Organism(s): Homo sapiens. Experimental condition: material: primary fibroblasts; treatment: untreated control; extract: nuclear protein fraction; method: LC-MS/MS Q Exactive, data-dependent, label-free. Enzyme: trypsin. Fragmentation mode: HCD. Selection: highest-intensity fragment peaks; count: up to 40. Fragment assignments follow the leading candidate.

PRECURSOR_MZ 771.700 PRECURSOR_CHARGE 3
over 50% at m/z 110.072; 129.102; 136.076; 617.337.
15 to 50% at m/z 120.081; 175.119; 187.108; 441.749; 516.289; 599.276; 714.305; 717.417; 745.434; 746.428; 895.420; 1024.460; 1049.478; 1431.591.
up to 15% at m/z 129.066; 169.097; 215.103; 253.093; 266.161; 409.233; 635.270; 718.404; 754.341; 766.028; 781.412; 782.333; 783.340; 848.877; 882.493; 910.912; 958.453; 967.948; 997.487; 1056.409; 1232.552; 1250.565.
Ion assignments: 175.12: y1 | 516.29: y5 | 617.34: y6 | 745.43: y7 | 882.49: y8 | 441.75: y8^2 | 635.27: b5 | 782.33: b6 | 895.42: b7 | 1024.46: b8 | 1431.59: b11 | 848.88: b13^2 | 910.91: y15-H2O^2 | 754.34: a6 | 766.03: prec-NH3^3 | 253.09: DH internal | 266.16: HK internal | 110.07: imm. H | 120.08: imm. F | 136.08: imm. Y
Rank 1: NRGFC(cam)FLEYEDHKTAAQAR
Confidence in the match: confident, 99%
Formula: C100H149N31O31S
Monoisotopic mass: 2312.0756 Da
Matched intensity: 64%
Source protein: Heterogeneous nuclear ribonucleoprotein Q (SYNCRIP, O60506)